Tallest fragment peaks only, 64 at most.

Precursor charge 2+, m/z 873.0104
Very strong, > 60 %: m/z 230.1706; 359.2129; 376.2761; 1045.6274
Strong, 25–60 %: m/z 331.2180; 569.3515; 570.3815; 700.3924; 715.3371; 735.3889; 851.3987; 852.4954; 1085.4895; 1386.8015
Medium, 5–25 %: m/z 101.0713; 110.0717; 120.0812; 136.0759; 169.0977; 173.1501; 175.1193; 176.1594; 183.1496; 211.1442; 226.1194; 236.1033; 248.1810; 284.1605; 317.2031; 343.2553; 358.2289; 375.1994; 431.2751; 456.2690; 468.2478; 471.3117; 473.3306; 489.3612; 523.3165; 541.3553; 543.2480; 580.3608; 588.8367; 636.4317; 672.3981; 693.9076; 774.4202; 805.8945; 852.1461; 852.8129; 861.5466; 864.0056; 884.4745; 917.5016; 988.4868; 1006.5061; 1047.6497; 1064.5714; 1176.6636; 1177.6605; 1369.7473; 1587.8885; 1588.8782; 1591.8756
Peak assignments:
y1 +K(tmt): 376.28
y2 +I: 489.36
y3 +F: 636.43
y5 +PQ: 861.55
y5²⁺: 431.28
y7 +PS: 1045.63
y7²⁺: 523.32
y8 +M: 1176.66
y8²⁺: 588.84
y10 +PL: 1386.80
y10²⁺: 693.91
b1 +(tmt)-E: 359.21
b2 +P: 456.27
b3 +L: 569.35
b4 +M: 700.39
b6 +PS: 884.47
b10: 1369.75
a1: 331.22
a3: 541.36
a4: 672.40
precursor-H2O²⁺: 864.01
internal-PL-CO: 183.15
internal-PL: 211.14
internal-PQ: 226.12
imm(Q): 101.07
imm(F): 120.08
cleaved tag: 230.17
Possible identities:
1. (tmt)-EPLMPSPQFIK(tmt) (confidence 99%)
Chemical formula: C76[13C]8H135N15[15N]2O20S; Calculated monoisotopic mass: 1743.9999 Da; Error: +3.6 ppm; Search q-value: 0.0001; Species: Rattus norvegicus; Precursor neutral mass: 1744.006 Da; Order not fixed by the main ion series: P5-S6, P7-Q8
Apparently also in the isolation window: (tmt)-YDVGAPSSITISLPGTDPQDAER, charge 3, m/z 873.45; its peaks: y1 175.12, y3 375.20, y6 715.34, b5 735.39, b8 1006.51, y10 1085.49

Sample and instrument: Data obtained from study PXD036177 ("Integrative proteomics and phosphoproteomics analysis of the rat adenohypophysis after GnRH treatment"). Sampled organism(s): Rattus norvegicus. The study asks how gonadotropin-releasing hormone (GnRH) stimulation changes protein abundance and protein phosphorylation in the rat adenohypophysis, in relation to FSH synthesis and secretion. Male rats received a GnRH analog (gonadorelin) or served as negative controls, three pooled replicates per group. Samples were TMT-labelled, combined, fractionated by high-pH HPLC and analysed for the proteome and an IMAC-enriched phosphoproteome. Recorded for this sample: material: adenohypophysis; multiplexed conditions: negative control and GnRH (gonadorelin) treated. The protease here was trypsin. Run on Q Exactive HF, fragmented with HCD.